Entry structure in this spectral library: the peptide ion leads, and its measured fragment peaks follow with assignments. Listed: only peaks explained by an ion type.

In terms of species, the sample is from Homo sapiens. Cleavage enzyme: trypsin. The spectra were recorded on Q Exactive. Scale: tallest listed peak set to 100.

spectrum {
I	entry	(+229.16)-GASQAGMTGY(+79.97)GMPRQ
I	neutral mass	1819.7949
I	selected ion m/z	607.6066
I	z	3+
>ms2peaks
peak_mz = 104.053; ab = 2; assignment = M immonium
peak_mz = 216.042; ab = 4; assignment = Y(ph) immonium
peak_mz = 233.096; ab = 1; assignment = int MT
peak_mz = 254.161; ab = 2; assignment = int PR
peak_mz = 273.063; ab = 2; assignment = int GY(+79.97)-CO
peak_mz = 290.117; ab = 1; assignment = int GMT
peak_mz = 301.058; ab = 3; assignment = int GY(+79.97)
peak_mz = 303.177; ab = 1; assignment = y2+
peak_mz = 358.080; ab = 5; assignment = int GY(+79.97)G
peak_mz = 383.204; ab = 5; assignment = y3-NH3+
peak_mz = 400.230; ab = 37; assignment = y3+
peak_mz = 402.106; ab = 4; assignment = int TGY(+79.97)
peak_mz = 427.253; ab = 2; assignment = b3-H2O+
peak_mz = 444.676; ab = 6; assignment = y7++
peak_mz = 445.266; ab = 5; assignment = b3+
peak_mz = 459.127; ab = 3; assignment = int TGY(+79.97)G
peak_mz = 486.194; ab = 2; assignment = y8-H2O++
peak_mz = 495.199; ab = 13; assignment = y8++
peak_mz = 531.272; ab = 6; assignment = y4+
peak_mz = 551.713; ab = 4; assignment = y9-H2O++
peak_mz = 555.314; ab = 3; assignment = b4-H2O+
peak_mz = 573.323; ab = 37; assignment = b4+
peak_mz = 580.224; ab = 6; assignment = y10-H2O++
peak_mz = 588.292; ab = 35; assignment = y5+
peak_mz = 601.603; ab = 7; assignment = prec-H2O+++
peak_mz = 616.365; ab = 4; assignment = a5+
peak_mz = 644.360; ab = 28; assignment = b5+
peak_mz = 701.382; ab = 100; assignment = b6+
peak_mz = 804.429; ab = 10; assignment = a7+
peak_mz = 831.321; ab = 25; assignment = y6+
peak_mz = 832.422; ab = 37; assignment = b7+
peak_mz = 888.343; ab = 72; assignment = y7+
peak_mz = 933.468; ab = 13; assignment = b8+
peak_mz = 989.390; ab = 47; assignment = y8+
peak_mz = 1120.428; ab = 10; assignment = y9+
peak_mz = 1177.450; ab = 9; assignment = y10+
}
Estimated confidence: secure